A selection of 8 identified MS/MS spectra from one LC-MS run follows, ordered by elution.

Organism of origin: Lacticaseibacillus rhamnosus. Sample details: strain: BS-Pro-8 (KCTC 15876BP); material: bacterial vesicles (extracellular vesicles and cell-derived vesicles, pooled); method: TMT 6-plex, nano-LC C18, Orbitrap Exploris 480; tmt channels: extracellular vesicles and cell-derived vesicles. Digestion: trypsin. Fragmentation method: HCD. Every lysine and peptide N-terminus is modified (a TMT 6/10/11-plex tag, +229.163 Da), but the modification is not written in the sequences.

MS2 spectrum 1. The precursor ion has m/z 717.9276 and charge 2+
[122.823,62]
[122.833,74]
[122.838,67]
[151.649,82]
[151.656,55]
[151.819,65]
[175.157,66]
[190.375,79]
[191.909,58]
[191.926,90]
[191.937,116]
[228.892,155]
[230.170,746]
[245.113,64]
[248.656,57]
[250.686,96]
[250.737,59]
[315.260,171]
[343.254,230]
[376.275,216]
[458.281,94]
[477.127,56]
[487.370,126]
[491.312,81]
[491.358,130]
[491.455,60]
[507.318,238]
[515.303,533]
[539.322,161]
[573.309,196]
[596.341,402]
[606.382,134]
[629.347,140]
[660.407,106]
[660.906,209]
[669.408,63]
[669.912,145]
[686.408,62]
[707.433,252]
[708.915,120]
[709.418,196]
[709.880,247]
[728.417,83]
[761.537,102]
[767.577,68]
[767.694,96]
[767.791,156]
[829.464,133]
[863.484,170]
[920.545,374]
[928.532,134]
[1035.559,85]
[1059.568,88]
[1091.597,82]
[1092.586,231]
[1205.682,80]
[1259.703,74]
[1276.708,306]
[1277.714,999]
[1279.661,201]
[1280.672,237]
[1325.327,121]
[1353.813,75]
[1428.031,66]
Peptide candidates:
1. IGDNVTVMK (prob. 99%)
Matched intensity: 40% | Bonds covered: 8 of 8 | Measured neutral mass: 1433.841 Da
What each peak is:
376.275	y1
507.318	y2
606.382	y3
707.433	y4
920.545	y6
1035.559	y7
1092.586	y8
343.254	b1
515.303	b3
629.347	b4
728.417	b5
829.464	b6
928.532	b7
1059.568	b8
315.260	a1
708.915	prec-18^2
709.418	prec-17^2
230.170	tag ion

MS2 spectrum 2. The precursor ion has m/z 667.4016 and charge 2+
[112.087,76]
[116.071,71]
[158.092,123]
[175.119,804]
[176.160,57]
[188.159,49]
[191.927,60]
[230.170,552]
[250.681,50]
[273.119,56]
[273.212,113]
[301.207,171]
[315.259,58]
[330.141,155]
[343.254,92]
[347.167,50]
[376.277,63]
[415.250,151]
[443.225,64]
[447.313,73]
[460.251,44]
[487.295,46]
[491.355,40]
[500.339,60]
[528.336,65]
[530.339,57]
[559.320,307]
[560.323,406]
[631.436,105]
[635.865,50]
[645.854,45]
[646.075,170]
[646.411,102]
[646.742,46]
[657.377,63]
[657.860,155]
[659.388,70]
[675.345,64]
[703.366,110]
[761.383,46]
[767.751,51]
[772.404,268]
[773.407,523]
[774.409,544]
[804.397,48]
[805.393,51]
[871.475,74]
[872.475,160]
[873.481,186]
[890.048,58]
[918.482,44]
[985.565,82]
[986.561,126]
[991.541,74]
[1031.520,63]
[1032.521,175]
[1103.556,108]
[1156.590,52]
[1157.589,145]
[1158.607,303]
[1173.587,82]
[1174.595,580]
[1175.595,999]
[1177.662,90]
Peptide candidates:
1. INMDAIAK (prob. 90%)
Matched intensity: 17% | Bonds covered: 5 of 7 | Organism: Lacticaseibacillus rhamnosus | Measured neutral mass: 1332.789 Da
What each peak is:
376.277	y1
447.313	y2
631.436	y4
991.541	y7
343.254	b1
703.366	b4
774.409	b5
315.259	a1
230.170	tag ion
Likely also present: ANIEDVLGDR (2+), giving y1 175.119, y3 347.167, b2 415.250, y4 460.251, b3 528.336, y5 559.320, b4 657.377, b5 772.404, b6 871.475

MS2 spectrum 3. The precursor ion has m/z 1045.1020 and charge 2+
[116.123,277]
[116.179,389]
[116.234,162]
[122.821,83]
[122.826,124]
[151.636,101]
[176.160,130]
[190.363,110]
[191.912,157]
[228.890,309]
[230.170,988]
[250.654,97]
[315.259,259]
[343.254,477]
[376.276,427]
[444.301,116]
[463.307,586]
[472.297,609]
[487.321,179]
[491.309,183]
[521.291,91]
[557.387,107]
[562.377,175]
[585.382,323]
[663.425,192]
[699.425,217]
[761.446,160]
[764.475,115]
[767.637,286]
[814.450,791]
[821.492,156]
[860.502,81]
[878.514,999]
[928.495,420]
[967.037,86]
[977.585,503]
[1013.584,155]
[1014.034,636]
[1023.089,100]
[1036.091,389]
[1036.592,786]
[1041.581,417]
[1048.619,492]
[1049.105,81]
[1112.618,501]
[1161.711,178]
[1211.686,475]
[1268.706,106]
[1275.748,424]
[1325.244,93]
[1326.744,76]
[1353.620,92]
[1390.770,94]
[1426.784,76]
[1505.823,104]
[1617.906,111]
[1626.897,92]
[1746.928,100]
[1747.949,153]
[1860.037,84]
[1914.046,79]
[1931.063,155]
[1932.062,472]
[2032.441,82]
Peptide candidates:
1. IELNDNLAVGGTTVSK (prob. 99%)
Matched intensity: 70% | Bonds covered: 15 of 15 | Organism: Lacticaseibacillus rhamnosus | Measured neutral mass: 2088.189 Da
What each peak is:
376.276	y1
463.307	y2
562.377	y3
663.425	y4
764.475	y5
821.492	y6
878.514	y7
977.585	y8
1048.619	y9
1161.711	y10
1275.748	y11
1390.770	y12
1617.906	y14
1746.928	y15
343.254	b1
472.297	b2
585.382	b3
699.425	b4
814.450	b5
928.495	b6
1041.581	b7
1112.618	b8
1211.686	b9
1268.706	b10
1426.784	b12
1626.897	b14
860.502	y7-18
315.259	a1
444.301	a2
557.387	a3
1013.584	a7
1036.091	prec-18^2
1036.592	prec-17^2
230.170	tag ion

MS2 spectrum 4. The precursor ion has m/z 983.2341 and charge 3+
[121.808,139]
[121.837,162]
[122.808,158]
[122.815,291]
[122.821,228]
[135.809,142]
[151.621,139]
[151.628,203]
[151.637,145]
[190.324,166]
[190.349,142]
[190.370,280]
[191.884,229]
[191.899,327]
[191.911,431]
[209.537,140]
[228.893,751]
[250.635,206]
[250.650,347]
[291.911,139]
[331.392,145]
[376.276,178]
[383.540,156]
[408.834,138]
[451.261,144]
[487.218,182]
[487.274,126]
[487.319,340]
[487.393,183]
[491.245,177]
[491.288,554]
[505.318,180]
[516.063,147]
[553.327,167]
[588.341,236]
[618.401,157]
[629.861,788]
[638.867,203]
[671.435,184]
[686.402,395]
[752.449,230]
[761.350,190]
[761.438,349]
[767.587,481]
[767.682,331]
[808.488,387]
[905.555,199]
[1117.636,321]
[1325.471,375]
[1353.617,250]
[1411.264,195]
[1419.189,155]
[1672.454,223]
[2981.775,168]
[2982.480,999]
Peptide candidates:
1. VITQHPQAATIILTNPDSTVLEK (prob. 90%)
Matched intensity: 22% | Bonds covered: 9 of 22 | Measured neutral mass: 2946.680 Da
What each peak is:
376.276	y1
505.318	y2
618.401	y3
1117.636	y8
671.435	b4
808.488	b5
905.555	b6
588.341	b9^2
638.867	b10^2
629.861	b10-18^2
686.402	b11-18^2

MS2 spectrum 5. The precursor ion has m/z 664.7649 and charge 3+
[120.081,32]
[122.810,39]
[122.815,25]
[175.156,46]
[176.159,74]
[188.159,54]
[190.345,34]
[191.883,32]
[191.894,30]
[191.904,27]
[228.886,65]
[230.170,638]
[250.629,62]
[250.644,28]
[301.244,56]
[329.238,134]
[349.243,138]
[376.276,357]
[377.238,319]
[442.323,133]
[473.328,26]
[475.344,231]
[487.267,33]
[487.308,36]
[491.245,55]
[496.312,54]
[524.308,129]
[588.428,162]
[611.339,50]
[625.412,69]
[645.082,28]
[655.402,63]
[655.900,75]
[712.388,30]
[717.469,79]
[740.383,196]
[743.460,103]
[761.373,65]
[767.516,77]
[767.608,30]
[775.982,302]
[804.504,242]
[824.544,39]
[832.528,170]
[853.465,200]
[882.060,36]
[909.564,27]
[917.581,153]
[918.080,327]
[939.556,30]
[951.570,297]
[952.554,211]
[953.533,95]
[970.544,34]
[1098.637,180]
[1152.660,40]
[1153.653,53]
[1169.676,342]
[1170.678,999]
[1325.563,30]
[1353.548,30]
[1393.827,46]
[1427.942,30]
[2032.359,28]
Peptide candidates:
1. VLPTLAIVGRPNVGK (prob. 85%)
2. VLPTLAIVGRPNGVK (prob. 5%)
The order of two neighbouring residues is in doubt.
Matched intensity: 26% | Bonds covered: 5 of 14 | Organism: Lacticaseibacillus rhamnosus | Measured neutral mass: 1991.273 Da
What each peak is (best match):
376.276	y1
743.460	y5
775.982	y13^2
832.528	y14^2
329.238	b1
442.323	b2
824.544	b6
625.412	b10^2
939.556	y7-17
301.244	a1
230.170	tag ion
Likely also present: FFSEIVK (2+), giving y2 475.344, b2 524.308, y3 588.428, b3 611.339, y4 717.469, b4 740.383, y5 804.504, b5 853.465, y6 951.570

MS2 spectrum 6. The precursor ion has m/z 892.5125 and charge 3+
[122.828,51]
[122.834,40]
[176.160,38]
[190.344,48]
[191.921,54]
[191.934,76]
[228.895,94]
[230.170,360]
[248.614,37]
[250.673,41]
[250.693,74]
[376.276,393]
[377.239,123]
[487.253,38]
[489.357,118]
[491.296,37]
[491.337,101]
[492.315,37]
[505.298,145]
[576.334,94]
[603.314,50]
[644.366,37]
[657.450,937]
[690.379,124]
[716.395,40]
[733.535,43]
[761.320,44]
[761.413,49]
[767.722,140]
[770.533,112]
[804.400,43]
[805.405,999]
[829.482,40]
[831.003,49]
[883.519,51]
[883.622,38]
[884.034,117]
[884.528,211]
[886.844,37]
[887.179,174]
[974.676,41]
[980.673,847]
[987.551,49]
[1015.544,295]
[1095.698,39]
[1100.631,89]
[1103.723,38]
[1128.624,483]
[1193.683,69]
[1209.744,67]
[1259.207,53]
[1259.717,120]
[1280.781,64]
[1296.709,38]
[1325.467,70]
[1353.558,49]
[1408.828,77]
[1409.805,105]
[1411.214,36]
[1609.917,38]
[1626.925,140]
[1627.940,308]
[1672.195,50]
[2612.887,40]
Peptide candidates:
1. MNQILADATGQTVEQIKK (prob. 90%)
Matched intensity: 17% | Bonds covered: 8 of 17 | Organism: Lacticaseibacillus rhamnosus | Measured neutral mass: 2674.516 Da
What each peak is:
376.276	y1
733.535	y2
974.676	y4
1103.723	y5
831.003	y11^2
603.314	b3
716.395	b4
829.482	b5
1015.544	b7
987.551	a7
886.844	prec-17^3
230.170	tag ion

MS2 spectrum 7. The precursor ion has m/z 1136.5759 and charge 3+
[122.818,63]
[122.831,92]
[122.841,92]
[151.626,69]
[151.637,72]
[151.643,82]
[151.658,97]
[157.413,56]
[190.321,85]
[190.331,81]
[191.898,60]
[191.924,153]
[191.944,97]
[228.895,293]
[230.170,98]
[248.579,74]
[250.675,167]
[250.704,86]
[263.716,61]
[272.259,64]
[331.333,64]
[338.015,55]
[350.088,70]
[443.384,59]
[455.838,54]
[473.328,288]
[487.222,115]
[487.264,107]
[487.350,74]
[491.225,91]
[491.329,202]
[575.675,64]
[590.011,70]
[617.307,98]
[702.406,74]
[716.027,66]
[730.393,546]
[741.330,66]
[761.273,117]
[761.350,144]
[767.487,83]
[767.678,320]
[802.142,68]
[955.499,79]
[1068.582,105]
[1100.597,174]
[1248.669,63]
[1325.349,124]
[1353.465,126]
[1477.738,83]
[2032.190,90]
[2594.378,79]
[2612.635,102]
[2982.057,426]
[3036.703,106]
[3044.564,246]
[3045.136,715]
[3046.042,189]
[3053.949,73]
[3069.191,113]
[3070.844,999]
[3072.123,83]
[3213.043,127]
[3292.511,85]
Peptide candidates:
1. DTGNIPQLGDM[Oxidation]TVTEITEFPTEYHPK (prob. 90%)
Matched intensity: 16% | Bonds covered: 7 of 25 | Organism: Lacticaseibacillus rhamnosus | Measured neutral mass: 3406.706 Da
What each peak is:
473.328	y2
1100.597	y7
1477.738	y10
617.307	b4
730.393	b5
955.499	b7
1068.582	b8
230.170	tag ion

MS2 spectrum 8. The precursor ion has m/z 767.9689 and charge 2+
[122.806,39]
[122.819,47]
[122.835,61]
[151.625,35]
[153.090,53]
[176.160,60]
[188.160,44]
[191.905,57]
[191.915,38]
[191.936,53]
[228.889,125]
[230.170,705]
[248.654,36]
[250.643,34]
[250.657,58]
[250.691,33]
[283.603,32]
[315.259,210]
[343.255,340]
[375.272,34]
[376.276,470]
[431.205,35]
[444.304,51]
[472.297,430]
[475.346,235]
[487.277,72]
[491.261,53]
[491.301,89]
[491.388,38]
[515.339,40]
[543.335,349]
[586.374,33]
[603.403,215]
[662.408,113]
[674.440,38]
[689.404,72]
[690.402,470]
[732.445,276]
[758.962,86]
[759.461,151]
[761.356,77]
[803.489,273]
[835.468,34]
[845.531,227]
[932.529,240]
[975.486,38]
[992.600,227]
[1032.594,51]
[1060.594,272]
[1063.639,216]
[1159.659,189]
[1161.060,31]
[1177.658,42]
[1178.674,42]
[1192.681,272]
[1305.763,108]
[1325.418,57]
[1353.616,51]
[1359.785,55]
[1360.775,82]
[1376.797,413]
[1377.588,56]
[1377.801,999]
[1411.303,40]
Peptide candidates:
1. LEAFIEQVK (prob. 99%)
Matched intensity: 65% | Bonds covered: 8 of 8 | Measured neutral mass: 1533.923 Da
What each peak is:
376.276	y1
475.346	y2
603.403	y3
732.445	y4
845.531	y5
992.600	y6
1063.639	y7
1192.681	y8
343.255	b1
472.297	b2
543.335	b3
690.402	b4
803.489	b5
932.529	b6
1060.594	b7
1159.659	b8
586.374	y3-17
315.259	a1
444.304	a2
515.339	a3
662.408	a4
1032.594	a7
758.962	prec-18^2
759.461	prec-17^2
230.170	tag ion